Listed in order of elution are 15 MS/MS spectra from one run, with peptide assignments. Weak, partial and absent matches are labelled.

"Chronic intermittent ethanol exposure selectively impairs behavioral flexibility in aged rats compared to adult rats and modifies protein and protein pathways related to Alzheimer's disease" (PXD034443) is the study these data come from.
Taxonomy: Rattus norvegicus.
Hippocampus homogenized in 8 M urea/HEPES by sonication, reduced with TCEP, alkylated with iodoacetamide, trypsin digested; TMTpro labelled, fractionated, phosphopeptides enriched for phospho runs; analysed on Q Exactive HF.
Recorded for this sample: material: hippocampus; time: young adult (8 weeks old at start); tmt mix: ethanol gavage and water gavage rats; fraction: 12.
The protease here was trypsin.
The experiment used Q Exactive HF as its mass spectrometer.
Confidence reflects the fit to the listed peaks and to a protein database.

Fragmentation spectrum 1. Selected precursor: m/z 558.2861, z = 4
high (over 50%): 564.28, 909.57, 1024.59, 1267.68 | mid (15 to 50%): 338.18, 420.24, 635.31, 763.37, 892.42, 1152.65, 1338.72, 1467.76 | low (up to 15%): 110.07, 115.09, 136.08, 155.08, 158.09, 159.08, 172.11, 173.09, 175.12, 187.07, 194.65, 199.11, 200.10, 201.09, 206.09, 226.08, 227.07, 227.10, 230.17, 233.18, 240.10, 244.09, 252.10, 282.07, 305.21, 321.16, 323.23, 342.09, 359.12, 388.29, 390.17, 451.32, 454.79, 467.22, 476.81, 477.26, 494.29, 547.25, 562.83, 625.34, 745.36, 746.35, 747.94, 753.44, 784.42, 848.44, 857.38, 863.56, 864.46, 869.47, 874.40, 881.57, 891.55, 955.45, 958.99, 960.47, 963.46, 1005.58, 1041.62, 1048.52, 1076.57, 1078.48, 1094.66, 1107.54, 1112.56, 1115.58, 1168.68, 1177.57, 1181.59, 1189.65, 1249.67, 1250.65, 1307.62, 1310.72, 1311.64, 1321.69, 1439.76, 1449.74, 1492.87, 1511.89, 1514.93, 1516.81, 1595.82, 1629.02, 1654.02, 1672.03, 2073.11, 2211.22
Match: (+304.21)-N(+0.98)GK(+304.21)DQDAEQAPEYR (firm, 99%)
Ion assignments: 136.08 [Imm-Y] | 158.09 [y1-NH3] | 159.08 [internal DA-CO] | 172.11 [internal QA-CO] | 173.09 [internal AE-CO] | 175.12 [y1] | 187.07 [internal DA] | 199.11 [internal PE-CO] | 200.10 [internal QA] | 201.09 [internal AE] | 227.10 [internal PE] | 244.09 [internal DQ] | 305.21 [tag ion] | 321.16 [y2-NH3] | 338.18 [y2] | 359.12 [internal DQD] | 390.17 [internal PEY] | 420.24 [b1] | 467.22 [y3] | 477.26 [b2] | 547.25 [y4-NH3] | 564.28 [y4] | 625.34 [b6-H2O++] | 635.31 [y5] | 745.36 [y6-H2O] | 746.35 [y6-NH3] | 763.37 [y6] | 874.40 [y7-H2O] | 881.57 [a3] | 891.55 [b3-H2O] | 892.42 [y7] | 909.57 [b3] | 963.46 [y8] | 1024.59 [b4] | 1078.48 [y9] | 1152.65 [b5] | 1249.67 [b6-H2O] | 1250.65 [b6-NH3] | 1267.68 [b6] | 1310.72 [a7] | 1321.69 [b7-NH3] | 1338.72 [b7] | 1439.76 [a8] | 1449.74 [b8-H2O] | 1467.76 [b8] | 1595.82 [b9]

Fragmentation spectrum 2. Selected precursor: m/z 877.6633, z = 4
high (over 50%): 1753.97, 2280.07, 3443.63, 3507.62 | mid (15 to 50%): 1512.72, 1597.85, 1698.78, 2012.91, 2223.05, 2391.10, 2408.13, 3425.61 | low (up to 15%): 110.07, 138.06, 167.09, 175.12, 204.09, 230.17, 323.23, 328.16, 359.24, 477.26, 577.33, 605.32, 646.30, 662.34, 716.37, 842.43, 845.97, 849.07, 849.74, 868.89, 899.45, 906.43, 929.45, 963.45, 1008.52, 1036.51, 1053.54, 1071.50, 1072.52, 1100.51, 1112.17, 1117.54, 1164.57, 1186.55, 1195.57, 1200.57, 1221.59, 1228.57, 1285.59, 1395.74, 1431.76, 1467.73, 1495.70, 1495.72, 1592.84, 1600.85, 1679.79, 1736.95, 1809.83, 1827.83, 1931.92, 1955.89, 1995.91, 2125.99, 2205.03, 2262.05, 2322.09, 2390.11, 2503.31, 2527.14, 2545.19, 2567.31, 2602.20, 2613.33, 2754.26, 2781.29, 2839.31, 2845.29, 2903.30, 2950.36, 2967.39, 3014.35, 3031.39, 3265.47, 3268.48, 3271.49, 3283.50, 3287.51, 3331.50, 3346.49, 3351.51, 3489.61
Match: (+304.21)-GDQGPM(+15.99)GHQGPIGQEGEP(+15.99)GRP(+15.99)GSP(+15.99)GLPGM(+15.99)P(+15.99)GR (speculative, 35%); else (+304.21)-GDQGPM(+15.99)GHQGPIGQEGEP(+15.99)GRP(+15.99)GSP(+15.99)GLP(+15.99)GMP(+15.99)GR (speculative, 30%)
These differ only in where the modification sits.
Ion assignments, taking the likeliest candidate: 110.07 [Imm-H] | 175.12 [y1] | 328.16 [y3-NH3] | 477.26 [b2] | 577.33 [a3] | 605.32 [b3] | 646.30 [y6] | 662.34 [b4] | 842.43 [b6-CH4SO] | 849.07 [y25+++] | 899.45 [b7-CH4SO] | 906.43 [b6] | 929.45 [y9] | 963.45 [b7] | 1036.51 [b8-CH4SO] | 1072.52 [a8] | 1100.51 [b8] | 1164.57 [b9-CH4SO] | 1186.55 [y12] | 1195.57 [y24-H2O++] | 1200.57 [a9] | 1221.59 [b10-CH4SO] | 1228.57 [b9] | 1285.59 [b10] | 1467.73 [a12] | 1495.70 [y15-NH3] | 1495.72 [b12] | 1512.72 [y15] | 1698.78 [y17] | 1827.83 [y18] | 1931.92 [b17-CH4SO] | 1955.89 [y19] | 1995.91 [b17] | 2012.91 [y20] | 2125.99 [y21] | 2205.03 [y22-H2O] | 2223.05 [y22] | 2262.05 [y23-H2O] | 2280.07 [y23] | 2322.09 [b20] | 2390.11 [y24-H2O] | 2391.10 [y24-NH3] | 2408.13 [y24] | 2545.19 [y25] | 2602.20 [y26] | 2839.31 [y29-CH4SO] | 2845.29 [b26-NH3] | 2903.30 [y29] | 2967.39 [y30-CH4SO] | 3014.35 [y30-NH3] | 3031.39 [y30] | 3507.62 [parent]

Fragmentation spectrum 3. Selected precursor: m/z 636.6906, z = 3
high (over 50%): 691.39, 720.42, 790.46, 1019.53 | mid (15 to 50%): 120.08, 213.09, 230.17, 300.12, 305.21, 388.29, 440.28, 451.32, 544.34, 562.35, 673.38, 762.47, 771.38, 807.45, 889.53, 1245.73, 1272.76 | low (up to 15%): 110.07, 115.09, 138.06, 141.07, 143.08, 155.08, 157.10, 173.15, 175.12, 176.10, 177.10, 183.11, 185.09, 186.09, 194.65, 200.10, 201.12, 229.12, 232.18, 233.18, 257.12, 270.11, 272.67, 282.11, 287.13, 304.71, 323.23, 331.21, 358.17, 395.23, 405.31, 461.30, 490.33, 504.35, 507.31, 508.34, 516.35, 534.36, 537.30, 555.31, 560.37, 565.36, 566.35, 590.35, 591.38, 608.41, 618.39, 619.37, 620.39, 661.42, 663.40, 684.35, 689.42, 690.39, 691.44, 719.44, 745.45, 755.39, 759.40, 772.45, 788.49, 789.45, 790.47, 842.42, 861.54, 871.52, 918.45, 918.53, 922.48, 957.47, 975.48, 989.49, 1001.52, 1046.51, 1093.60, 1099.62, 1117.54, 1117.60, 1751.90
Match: EK(+304.21)EVVPDSPGDK(+304.21) (firm, 99%)
Ion assignments: 155.08 [internal PG] | 157.10 [internal SP-CO] | 185.09 [internal SP] | 201.12 [internal EV-CO] | 213.09 [internal PD] | 229.12 [internal EV] | 270.11 [internal PGD] | 272.67 [b2-H2O++] | 282.11 [internal PDS-H2O] | 300.12 [internal PDS] | 305.21 [tag ion] | 395.23 [y5-H2O++] | 451.32 [y1] | 534.36 [a2] | 544.34 [b2-H2O] | 562.35 [b2] | 566.35 [y2] | 661.42 [internal K(+304.21)EV] | 663.40 [a3] | 673.38 [b3-H2O] | 691.39 [b3] | 720.42 [y4] | 762.47 [a4] | 772.45 [b4-H2O] | 790.46 [b4] | 807.45 [y5] | 861.54 [a5] | 871.52 [b5-H2O] | 889.53 [b5] | 922.48 [y6] | 1001.52 [y7-H2O] | 1019.53 [y7]

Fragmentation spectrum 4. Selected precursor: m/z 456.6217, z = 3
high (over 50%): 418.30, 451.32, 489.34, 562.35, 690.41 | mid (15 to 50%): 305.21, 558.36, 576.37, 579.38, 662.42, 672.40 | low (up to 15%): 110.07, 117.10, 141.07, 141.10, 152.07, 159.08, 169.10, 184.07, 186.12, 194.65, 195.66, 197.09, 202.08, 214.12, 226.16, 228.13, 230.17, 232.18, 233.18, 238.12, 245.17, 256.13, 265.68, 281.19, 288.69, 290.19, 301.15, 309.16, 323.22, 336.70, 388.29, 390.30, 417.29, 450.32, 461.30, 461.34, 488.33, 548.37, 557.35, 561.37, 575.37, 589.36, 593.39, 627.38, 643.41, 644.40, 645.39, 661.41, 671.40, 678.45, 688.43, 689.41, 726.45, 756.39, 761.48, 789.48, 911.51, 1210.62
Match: (+304.21)-IASNVQK(+304.21) (firm, 99%)
Ion assignments: 141.07 [internal AS-H2O] | 159.08 [internal AS] | 184.07 [internal SN-H2O] | 186.12 [internal NV-CO] | 202.08 [internal SN] | 214.12 [internal NV] | 226.16 [y1++] | 228.13 [internal VQ] | 290.19 [y2++] | 301.15 [internal SNV] | 305.21 [tag ion] | 390.30 [a1] | 418.30 [b1] | 451.32 [y1] | 461.34 [a2] | 489.34 [b2] | 548.37 [a3] | 558.36 [b3-H2O] | 561.37 [y2-H2O] | 562.35 [y2-NH3] | 576.37 [b3] | 579.38 [y2] | 662.42 [a4] | 672.40 [b4-H2O] | 678.45 [y3] | 690.41 [b4] | 761.48 [a5] | 789.48 [b5]

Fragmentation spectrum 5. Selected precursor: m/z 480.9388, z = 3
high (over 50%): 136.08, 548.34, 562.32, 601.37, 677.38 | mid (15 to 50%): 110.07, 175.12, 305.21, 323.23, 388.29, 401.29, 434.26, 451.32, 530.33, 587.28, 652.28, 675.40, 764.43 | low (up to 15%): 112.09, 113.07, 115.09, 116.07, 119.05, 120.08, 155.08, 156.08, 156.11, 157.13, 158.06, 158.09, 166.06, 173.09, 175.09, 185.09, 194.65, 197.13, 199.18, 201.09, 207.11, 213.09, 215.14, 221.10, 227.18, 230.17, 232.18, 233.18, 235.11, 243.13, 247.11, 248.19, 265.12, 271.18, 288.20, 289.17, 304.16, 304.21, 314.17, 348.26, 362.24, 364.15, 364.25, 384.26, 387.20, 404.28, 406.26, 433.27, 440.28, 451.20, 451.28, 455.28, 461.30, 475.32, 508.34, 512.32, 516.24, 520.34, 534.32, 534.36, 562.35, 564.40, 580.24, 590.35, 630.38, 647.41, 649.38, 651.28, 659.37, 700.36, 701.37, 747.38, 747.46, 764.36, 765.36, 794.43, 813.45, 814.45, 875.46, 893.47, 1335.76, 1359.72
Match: DK(+304.21)EYAEIIR (firm, 99%)
Ion assignments: 112.09 [Imm-R-NH3] | 136.08 [Imm-Y] | 158.09 [y1-NH3] | 173.09 [internal AE-CO] | 175.12 [y1] | 199.18 [internal II-CO] | 201.09 [internal AE] | 207.11 [internal YA-CO] | 215.14 [internal EI-CO] | 227.18 [internal II] | 235.11 [internal YA] | 243.13 [internal EI] | 271.18 [y2-NH3] | 288.20 [y2] | 305.21 [tag ion] | 314.17 [internal AEI] | 364.15 [internal EYA] | 384.26 [y3-NH3] | 401.29 [y3] | 512.32 [y4-H2O] | 520.34 [a2] | 530.33 [y4] | 534.36 [internal K(+304.21)E-CO] | 548.34 [b2] | 562.35 [internal K(+304.21)E] | 601.37 [y5] | 649.38 [a3] | 659.37 [b3-H2O] | 677.38 [b3] | 764.43 [y6] | 875.46 [y7-H2O] | 893.47 [y7]

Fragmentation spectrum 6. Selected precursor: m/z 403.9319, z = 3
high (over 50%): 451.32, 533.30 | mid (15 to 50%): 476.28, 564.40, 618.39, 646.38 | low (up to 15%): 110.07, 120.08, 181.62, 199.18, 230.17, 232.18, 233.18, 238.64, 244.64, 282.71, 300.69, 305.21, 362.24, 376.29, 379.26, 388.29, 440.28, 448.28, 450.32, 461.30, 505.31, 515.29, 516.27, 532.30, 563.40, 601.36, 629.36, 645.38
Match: (+304.21)-GGGVALK(+304.21) (good, 90%)
Ion assignments: 282.71 [y2++] | 305.21 [tag ion] | 362.24 [b1] | 448.28 [a3] | 451.32 [y1] | 476.28 [b3] | 564.40 [y2] | 618.39 [a5] | 646.38 [b5]

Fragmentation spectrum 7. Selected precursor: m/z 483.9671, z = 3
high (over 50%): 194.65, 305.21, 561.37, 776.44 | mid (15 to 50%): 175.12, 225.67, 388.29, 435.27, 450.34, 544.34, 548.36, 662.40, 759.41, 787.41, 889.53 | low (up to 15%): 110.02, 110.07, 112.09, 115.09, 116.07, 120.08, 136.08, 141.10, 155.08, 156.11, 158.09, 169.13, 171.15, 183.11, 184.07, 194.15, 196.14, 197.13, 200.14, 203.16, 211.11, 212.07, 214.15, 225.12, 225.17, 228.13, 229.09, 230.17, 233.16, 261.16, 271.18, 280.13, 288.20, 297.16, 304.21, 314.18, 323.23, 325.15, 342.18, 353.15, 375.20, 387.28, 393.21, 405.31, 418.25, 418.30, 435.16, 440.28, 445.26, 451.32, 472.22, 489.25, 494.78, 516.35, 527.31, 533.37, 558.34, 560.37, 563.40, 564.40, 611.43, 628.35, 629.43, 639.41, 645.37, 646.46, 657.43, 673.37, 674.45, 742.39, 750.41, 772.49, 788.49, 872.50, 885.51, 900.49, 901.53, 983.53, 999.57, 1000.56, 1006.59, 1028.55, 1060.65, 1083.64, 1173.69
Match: K(+304.21)QINNIFLR (good, 95%)
Ion assignments: 112.09 [Imm-R-NH3] | 120.08 [Imm-F] | 158.09 [y1-NH3] | 175.12 [y1] | 200.14 [internal IN-CO] | 228.13 [internal IN] | 229.09 [internal NN] | 233.16 [internal IF-CO] | 261.16 [internal IF] | 271.18 [y2-NH3] | 288.20 [y2] | 305.21 [tag ion] | 342.18 [internal INN] | 375.20 [internal NIF] | 405.31 [a1] | 418.25 [y3-NH3] | 435.27 [y3] | 489.25 [internal NNIF] | 533.37 [a2] | 544.34 [b2-NH3] | 548.36 [y4] | 561.37 [b2] | 645.37 [y5-NH3] | 646.46 [a3] | 657.43 [b3-NH3] | 662.40 [y5] | 674.45 [b3] | 759.41 [y6-NH3] | 776.44 [y6] | 788.49 [b4] | 872.50 [y7-NH3] | 885.51 [b5-NH3] | 889.53 [y7] | 1000.56 [y8-NH3]

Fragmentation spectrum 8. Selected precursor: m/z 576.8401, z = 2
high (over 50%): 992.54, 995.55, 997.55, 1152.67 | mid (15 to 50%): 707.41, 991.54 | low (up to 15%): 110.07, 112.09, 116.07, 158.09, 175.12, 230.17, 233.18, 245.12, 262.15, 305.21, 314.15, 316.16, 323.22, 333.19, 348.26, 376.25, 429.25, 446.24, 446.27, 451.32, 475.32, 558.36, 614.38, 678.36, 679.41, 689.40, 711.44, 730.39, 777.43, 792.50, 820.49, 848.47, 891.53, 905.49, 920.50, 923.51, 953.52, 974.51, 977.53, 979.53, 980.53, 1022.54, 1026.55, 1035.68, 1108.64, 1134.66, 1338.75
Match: (+304.21)-AVTMLASR (firm, 99%)
Ion assignments: 112.09 [Imm-R-NH3] | 158.09 [y1-NH3] | 175.12 [y1] | 245.12 [y2-NH3] | 262.15 [y2] | 305.21 [tag ion] | 316.16 [y3-NH3] | 333.19 [y3] | 348.26 [a1] | 376.25 [b1] | 429.25 [y4-NH3] | 446.27 [y4] | 475.32 [b2] | 558.36 [b3-H2O] | 678.36 [y6] | 679.41 [a4] | 689.40 [b4-H2O] | 707.41 [b4] | 777.43 [y7] | 792.50 [a5] | 820.49 [b5] | 891.53 [b6] | 1152.67 [parent]

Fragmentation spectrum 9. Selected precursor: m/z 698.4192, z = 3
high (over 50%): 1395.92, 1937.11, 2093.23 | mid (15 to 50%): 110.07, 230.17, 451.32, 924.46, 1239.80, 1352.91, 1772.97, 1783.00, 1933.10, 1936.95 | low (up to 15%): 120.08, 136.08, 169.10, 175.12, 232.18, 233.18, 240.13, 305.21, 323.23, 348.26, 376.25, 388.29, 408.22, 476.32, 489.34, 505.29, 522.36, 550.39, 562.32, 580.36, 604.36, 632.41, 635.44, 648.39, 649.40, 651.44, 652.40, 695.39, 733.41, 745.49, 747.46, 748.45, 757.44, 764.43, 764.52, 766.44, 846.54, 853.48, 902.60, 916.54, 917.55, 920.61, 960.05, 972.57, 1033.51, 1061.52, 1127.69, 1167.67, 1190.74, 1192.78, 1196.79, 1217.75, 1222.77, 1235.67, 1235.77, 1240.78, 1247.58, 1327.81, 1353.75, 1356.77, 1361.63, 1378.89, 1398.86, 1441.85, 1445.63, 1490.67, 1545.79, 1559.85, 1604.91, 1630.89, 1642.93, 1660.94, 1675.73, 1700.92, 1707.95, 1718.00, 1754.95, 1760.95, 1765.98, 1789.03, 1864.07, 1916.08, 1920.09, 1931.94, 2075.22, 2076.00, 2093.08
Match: (+304.21)-ALYNSIK(+304.21)N(+0.98)EK(+304.21) (firm, 99%)
Ion assignments: 136.08 [Imm-Y] | 305.21 [tag ion] | 348.26 [a1] | 376.25 [b1] | 451.32 [y1] | 489.34 [b2] | 580.36 [y2] | 652.40 [b3] | 695.39 [y3] | 757.44 [b8++] | 766.44 [b4] | 853.48 [b5] | 1127.69 [y4] | 1222.77 [y5-H2O] | 1240.78 [y5] | 1327.81 [y6] | 1398.86 [b7] | 1441.85 [y7] | 1604.91 [y8] | 1642.93 [b9] | 1718.00 [y9] | 2093.23 [parent]

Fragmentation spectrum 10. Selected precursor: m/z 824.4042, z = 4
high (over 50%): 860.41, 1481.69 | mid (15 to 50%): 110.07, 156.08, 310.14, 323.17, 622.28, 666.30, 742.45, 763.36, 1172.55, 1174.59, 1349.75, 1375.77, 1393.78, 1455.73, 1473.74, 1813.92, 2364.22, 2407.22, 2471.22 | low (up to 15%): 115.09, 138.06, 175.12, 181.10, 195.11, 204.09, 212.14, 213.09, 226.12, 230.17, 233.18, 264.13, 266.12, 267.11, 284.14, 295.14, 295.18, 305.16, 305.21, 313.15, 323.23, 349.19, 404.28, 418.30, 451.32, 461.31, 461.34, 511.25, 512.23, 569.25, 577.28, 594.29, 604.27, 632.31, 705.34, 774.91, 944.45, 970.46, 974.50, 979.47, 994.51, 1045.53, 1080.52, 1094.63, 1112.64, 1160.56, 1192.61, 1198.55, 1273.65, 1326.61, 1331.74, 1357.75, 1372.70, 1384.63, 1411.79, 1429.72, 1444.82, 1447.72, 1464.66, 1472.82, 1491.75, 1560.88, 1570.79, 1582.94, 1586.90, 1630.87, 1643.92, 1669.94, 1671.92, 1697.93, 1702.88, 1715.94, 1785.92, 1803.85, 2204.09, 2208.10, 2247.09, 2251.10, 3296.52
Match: (+304.21)-RPTT(+79.97)PGPTPTTPPQPPDPSQPPPGPMQH (good, 85%); else (+304.21)-RPT(+79.97)TPGPTPTTPPQPPDPSQPPPGPMQH (speculative, 15%)
These differ only in where the modification sits.
Ion assignments, taking the likeliest candidate: 110.07 [Imm-H] | 156.08 [y1] | 195.11 [internal PP] | 213.09 [internal PD] | 226.12 [internal PQ] | 266.12 [y2-H2O] | 267.11 [y2-NH3] | 284.14 [y2] | 295.14 [internal PSQ-H2O] | 305.21 [tag ion] | 310.14 [internal PPD] | 313.15 [internal PSQ] | 323.17 [internal PPQ] | 349.19 [internal PPPG] | 461.31 [b1] | 512.23 [y4] | 569.25 [y5] | 577.28 [internal PPPGPM] | 622.28 [internal PPDPSQ] | 632.31 [internal PPQPPD] | 666.30 [y6] | 742.45 [b4-H3PO4] | 763.36 [y7] | 860.41 [y8] | 944.45 [y18-NH3++] | 994.51 [b6] | 1094.63 [b8-H3PO4] | 1172.55 [y11] | 1174.59 [b8-H2O] | 1192.61 [b8] | 1372.70 [b10-H2O] | 1384.63 [y13] | 1393.78 [b11-H3PO4] | 1464.66 [y14-NH3] | 1473.74 [b11-H2O] | 1481.69 [y14] | 1491.75 [b11] | 1570.79 [b12-H2O] | 1715.94 [b14-H3PO4] | 1785.92 [a14] | 1803.85 [y17] | 1813.92 [b14]

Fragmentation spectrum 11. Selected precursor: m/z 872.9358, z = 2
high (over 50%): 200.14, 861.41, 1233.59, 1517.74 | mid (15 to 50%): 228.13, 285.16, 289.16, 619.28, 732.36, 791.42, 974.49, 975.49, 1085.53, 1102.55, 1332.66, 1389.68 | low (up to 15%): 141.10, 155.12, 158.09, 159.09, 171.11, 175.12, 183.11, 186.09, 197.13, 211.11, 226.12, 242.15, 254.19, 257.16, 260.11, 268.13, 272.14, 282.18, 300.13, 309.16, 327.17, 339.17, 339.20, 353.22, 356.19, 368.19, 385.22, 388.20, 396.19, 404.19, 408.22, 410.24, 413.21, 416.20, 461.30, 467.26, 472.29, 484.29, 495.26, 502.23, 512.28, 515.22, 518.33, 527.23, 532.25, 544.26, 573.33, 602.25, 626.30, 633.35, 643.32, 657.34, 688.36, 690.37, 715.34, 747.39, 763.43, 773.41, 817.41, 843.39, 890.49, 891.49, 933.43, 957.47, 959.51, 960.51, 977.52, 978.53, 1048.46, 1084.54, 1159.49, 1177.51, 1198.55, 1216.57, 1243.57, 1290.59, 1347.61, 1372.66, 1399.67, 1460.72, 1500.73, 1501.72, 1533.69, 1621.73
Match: NIGAGVMQIEISQDNR (firm, 99%)
Ion assignments: 158.09 [y1-NH3] | 171.11 [internal IG] | 175.12 [y1] | 186.09 [internal GAG] | 200.14 [a2] | 211.11 [b2-NH3] | 228.13 [b2] | 242.15 [internal QI] | 257.16 [a3] | 260.11 [internal MQ] | 268.13 [b3-NH3] | 272.14 [y2-NH3] | 285.16 [b3] | 289.16 [y2] | 339.17 [b4-NH3] | 356.19 [b4] | 385.22 [a5] | 396.19 [b5-NH3] | 404.19 [y3] | 413.21 [b5] | 416.20 [internal GVMQ] | 484.29 [a6] | 495.26 [b6-NH3] | 502.23 [internal MQIE] | 512.28 [b6] | 515.22 [y4-NH3] | 532.25 [y4] | 602.25 [y5-NH3] | 619.28 [y5] | 626.30 [b7-NH3] | 643.32 [b7] | 715.34 [y6-NH3] | 732.36 [y6] | 843.39 [y7-H2O] | 861.41 [y7] | 957.47 [y8-NH3] | 974.49 [y8] | 975.49 [y8 isotope] | 1084.54 [y9-H2O] | 1085.53 [y9-NH3] | 1102.55 [y9] | 1216.57 [y10-NH3] | 1233.59 [y10] | 1332.66 [y11] | 1372.66 [y12-NH3] | 1389.68 [y12] | 1460.72 [y13] | 1517.74 [y14]

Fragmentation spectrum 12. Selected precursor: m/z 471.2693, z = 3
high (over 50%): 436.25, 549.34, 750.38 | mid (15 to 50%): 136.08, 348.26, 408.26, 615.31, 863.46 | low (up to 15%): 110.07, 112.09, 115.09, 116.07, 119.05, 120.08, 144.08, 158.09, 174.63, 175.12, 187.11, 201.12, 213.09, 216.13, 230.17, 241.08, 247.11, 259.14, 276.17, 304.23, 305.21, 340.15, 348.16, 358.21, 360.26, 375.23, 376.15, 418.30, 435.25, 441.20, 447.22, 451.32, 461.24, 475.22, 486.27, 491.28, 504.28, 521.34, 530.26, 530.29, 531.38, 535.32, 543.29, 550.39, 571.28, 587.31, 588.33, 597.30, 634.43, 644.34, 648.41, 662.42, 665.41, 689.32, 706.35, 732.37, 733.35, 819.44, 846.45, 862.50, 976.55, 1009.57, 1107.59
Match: (+304.21)-MLLYT(-18.01)EVTR (good, 85%)
Ion assignments: 112.09 [Imm-R-NH3] | 136.08 [Imm-Y] | 158.09 [y1-NH3] | 175.12 [y1] | 201.12 [internal VT] | 213.09 [internal T(-18.01)E] | 247.11 [internal YT(-18.01)] | 259.14 [y2-NH3] | 276.17 [y2] | 305.21 [tag ion] | 358.21 [y3-NH3] | 375.23 [y3] | 376.15 [internal YT(-18.01)E] | 408.26 [a1] | 436.25 [b1] | 475.22 [internal YT(-18.01)EV] | 486.27 [y4-H2O] | 504.28 [y4] | 521.34 [a2] | 549.34 [b2] | 587.31 [y5] | 634.43 [a3] | 662.42 [b3] | 732.37 [y6-H2O] | 733.35 [y6-NH3] | 750.38 [y6] | 863.46 [y7] | 976.55 [y8]

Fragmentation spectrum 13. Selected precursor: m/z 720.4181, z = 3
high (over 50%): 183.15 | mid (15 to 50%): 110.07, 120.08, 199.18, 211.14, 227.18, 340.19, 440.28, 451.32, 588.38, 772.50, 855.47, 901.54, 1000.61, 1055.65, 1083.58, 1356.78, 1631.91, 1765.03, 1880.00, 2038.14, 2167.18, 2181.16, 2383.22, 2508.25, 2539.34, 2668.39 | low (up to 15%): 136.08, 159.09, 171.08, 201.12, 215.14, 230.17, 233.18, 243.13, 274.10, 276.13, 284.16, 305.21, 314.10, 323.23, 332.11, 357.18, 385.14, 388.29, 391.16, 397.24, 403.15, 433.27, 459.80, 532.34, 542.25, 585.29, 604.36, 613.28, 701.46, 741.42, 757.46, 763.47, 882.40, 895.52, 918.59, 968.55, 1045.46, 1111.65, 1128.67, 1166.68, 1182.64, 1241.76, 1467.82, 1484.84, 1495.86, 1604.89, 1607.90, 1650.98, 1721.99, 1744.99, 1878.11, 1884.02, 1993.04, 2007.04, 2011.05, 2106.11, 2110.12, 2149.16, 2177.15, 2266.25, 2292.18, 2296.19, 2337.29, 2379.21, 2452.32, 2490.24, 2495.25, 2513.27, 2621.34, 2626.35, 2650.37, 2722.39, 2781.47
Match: LLTSLFQDLQVEALHK(+304.21) (firm, 99%)
Ion assignments: 110.07 [Imm-H] | 120.08 [Imm-F] | 199.18 [a2] | 227.18 [b2] | 305.21 [tag ion] | 357.18 [internal QDL] | 391.16 [internal FQD] | 397.24 [b4-H2O] | 451.32 [y1] | 588.38 [y2] | 701.46 [y3] | 772.50 [y4] | 901.54 [y5] | 1000.61 [y6] | 1111.65 [y7-NH3] | 1128.67 [y7] | 1241.76 [y8] | 1356.78 [y9] | 1467.82 [y10-NH3] | 1484.84 [y10] | 1631.91 [y11] | 1744.99 [y12]

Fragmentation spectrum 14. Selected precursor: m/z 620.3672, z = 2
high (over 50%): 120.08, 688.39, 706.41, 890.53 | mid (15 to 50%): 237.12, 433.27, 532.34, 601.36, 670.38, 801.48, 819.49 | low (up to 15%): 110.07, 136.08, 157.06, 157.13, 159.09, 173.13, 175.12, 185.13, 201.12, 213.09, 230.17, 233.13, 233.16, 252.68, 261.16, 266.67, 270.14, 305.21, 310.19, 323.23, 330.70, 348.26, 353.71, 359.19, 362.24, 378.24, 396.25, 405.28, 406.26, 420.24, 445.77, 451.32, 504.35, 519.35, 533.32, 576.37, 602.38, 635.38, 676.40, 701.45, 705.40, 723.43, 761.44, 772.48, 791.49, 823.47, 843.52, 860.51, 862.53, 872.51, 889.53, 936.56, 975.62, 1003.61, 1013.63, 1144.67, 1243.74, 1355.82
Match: (+304.21)-GAVSSLALFA (firm, 99%)
Ion assignments: 120.08 [Imm-F] | 157.13 [internal LA-CO] | 173.13 [internal SL-CO] | 185.13 [internal LA] | 201.12 [internal SL] | 233.16 [internal LF-CO] | 237.12 [y2] | 261.16 [internal LF] | 305.21 [tag ion] | 359.19 [internal SSLA] | 362.24 [b1] | 405.28 [a2] | 433.27 [b2] | 504.35 [a3] | 532.34 [b3] | 601.36 [b4-H2O] | 688.39 [b5-H2O] | 706.41 [b5] | 791.49 [a6] | 801.48 [b6-H2O] | 819.49 [b6] | 862.53 [a7] | 872.51 [b7-H2O] | 890.53 [b7] | 975.62 [a8] | 1003.61 [b8]

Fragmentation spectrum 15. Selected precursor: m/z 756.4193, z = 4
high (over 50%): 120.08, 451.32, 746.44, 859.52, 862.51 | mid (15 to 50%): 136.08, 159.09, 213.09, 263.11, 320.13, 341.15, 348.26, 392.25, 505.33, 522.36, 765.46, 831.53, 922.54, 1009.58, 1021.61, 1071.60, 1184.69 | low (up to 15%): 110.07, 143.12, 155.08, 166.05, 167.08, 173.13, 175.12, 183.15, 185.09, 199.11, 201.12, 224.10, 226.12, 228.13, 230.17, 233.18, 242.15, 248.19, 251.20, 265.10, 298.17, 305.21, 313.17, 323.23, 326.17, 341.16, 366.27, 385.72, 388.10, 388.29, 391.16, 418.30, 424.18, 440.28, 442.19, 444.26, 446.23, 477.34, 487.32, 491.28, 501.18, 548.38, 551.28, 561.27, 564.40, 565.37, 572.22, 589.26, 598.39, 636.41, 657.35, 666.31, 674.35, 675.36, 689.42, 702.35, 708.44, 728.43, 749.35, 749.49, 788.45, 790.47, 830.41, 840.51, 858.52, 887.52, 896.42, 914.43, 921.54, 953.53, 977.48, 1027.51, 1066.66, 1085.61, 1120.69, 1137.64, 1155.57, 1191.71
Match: (+304.21)-SIPSGIPDLPQDTFIQFPGWAK(+304.21) (firm, 99%)
Ion assignments: 120.08 [Imm-F] | 155.08 [internal PG] | 159.09 [Imm-W] | 167.08 [internal PS-H2O] | 185.09 [internal PS] | 213.09 [internal PD] | 226.12 [internal PQ] | 242.15 [internal IQ] | 305.21 [tag ion] | 326.17 [internal IPD] | 341.15 [internal PQD] | 341.16 [internal PGW] | 392.25 [b1] | 442.19 [internal PQDT] | 451.32 [y1] | 477.34 [a2] | 487.32 [b2-H2O] | 505.33 [b2] | 522.36 [y2] | 551.28 [internal PDLPQ] | 589.26 [internal PQDTF] | 666.31 [internal PDLPQD] | 689.42 [b4] | 702.35 [internal PQDTFI] | 708.44 [y3] | 728.43 [b5-H2O] | 746.44 [b5] | 765.46 [y4] | 831.53 [a6] | 859.52 [b6] | 862.51 [y5] | 1009.58 [y6] | 1071.60 [b8] | 1137.64 [y7] | 1184.69 [b9]